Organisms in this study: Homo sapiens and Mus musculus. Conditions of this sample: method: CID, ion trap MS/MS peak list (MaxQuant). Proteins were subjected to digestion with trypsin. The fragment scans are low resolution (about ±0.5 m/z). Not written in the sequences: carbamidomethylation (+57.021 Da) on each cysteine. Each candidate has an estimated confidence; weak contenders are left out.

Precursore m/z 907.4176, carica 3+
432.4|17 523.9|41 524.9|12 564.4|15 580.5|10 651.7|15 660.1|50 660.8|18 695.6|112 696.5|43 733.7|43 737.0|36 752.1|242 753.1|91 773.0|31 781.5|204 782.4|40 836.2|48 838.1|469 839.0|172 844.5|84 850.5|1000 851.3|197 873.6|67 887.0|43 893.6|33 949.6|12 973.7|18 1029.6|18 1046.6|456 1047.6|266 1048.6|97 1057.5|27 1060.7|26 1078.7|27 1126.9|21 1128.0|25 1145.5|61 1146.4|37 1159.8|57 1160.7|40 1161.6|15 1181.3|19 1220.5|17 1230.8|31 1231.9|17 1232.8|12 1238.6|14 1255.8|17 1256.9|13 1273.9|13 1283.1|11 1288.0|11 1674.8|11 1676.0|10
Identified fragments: y10 (1046.6); y10(2+) (523.9); b13 (1674.8); b13(2+) (838.1); y10+i (1047.6); b13+i (1676.0)
Top hit: (carb)-LMYEHNLQRTACNMTYGSFGGVK, probability 0.25; alternatively other, probability 0.75
Observed mass: 2719.231 Da